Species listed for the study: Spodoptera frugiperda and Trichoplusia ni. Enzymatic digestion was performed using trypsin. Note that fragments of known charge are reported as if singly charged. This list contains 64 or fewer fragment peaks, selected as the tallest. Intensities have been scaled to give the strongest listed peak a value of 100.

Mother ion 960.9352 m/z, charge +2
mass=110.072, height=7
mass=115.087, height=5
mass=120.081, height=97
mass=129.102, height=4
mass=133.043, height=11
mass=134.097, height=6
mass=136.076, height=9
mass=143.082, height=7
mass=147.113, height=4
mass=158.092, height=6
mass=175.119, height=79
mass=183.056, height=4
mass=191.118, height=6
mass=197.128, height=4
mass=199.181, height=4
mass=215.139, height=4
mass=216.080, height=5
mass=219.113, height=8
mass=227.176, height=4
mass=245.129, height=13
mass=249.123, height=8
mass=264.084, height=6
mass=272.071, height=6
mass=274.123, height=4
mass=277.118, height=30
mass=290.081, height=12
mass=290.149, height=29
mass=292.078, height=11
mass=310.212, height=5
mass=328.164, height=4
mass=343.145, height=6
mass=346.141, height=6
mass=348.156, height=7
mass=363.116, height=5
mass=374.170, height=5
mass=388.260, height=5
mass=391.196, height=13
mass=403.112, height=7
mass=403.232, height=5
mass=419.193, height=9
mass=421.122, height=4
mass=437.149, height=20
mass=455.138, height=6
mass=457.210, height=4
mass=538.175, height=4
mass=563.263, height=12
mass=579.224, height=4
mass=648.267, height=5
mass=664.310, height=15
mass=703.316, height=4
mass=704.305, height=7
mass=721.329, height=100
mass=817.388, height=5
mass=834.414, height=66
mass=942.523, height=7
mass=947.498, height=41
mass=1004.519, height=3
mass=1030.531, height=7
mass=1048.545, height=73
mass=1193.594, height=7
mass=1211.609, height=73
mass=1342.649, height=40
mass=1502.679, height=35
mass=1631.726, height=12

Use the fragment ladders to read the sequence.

Precursor: m/z 960.9352; charge: 2+; neutral mass: 1919.856 Da.

y ions read from the C-terminal end; the starting point is water plus a proton (19.018):
y1 175.119: +156.101 = R
y3 403.232: +228.113 = maybe D + L/I, or E + V, or M + P; order not shown
y4 563.263: +160.031 = C(+57.02)
y5 664.310: +101.047 = T
y6 721.329: +57.019 = G
y7 834.414: +113.085 = L/I
y8 947.498: +113.084 = L/I
y9 1048.545: +101.047 = T
y10 1211.609: +163.064 = Y
y11 1342.649: +131.040 = M
y12 1502.679: +160.030 = C(+57.02)
Going from the last y ion to the whole peptide (MH+): 418.18 = an unresolved gap

Here is the b series, read from the N-terminus and starting from a proton (1.007):
b2 143.082: +142.075 = perhaps A + A
b3 290.149: +147.067 = F
b4 419.193: +129.044 = E
b5 579.224: +160.031 = C(+57.02)
b ion 1631.726: +1052.502 = an unresolved gap
End of the b ladder to MH+ - H2O: 271.13 = maybe D + R; order not shown

Between the cleavages of b 1631.726 and y 403.232, by the precursor mass: 113.09 = L/I
Between the cleavages of b 1631.726 and y 175.119, by the precursor mass: 115.03 = D

From these steps alone: <142.075>FEC(+57.02)MYTLLGTC(+57.02)LDR. Read L as L or I.

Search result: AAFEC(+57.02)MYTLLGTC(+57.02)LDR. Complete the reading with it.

The gap of 142.075 is AA, calculated 142.074.
The whole peptide comes to 1919.858 Da, against 1919.856 measured.

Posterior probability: 99%
Identified fragments: a2 at 115.087, immonium F at 120.081, immonium C(cam) at 133.043, immonium Y at 136.076, b2 at 143.082, y1-17 at 158.092, y1 at 175.119, internal-AF-28 at 191.118, internal-TL-18 at 197.128, internal-LL-28 at 199.181, internal-TL at 215.139, internal-AF at 219.113, internal-LL at 227.176, internal-FE-28 at 249.123, internal-C(+57.02)M-28 at 264.084, internal-EC(+57.02)-18 at 272.071, internal-C(+57.02)L at 274.123, internal-FE at 277.118, internal-EC(+57.02) at 290.081, b3 at 290.149, internal-C(+57.02)M at 292.078, internal-AFE at 348.156, a4 at 391.196, internal-EC(+57.02)M-18 at 403.112, y3 at 403.232, b4 at 419.193, internal-EC(+57.02)M at 421.122, internal-FEC(+57.02) at 437.149, y4 at 563.263, b5 at 579.224, y5 at 664.310, y6-18 at 703.316, y6-17 at 704.305, y6 at 721.329, y7-17 at 817.388, y7 at 834.414, y8 at 947.498, y9-18 at 1030.531, y9 at 1048.545, y10-18 at 1193.594, y10 at 1211.609, y11 at 1342.649, y12 at 1502.679, b14 at 1631.726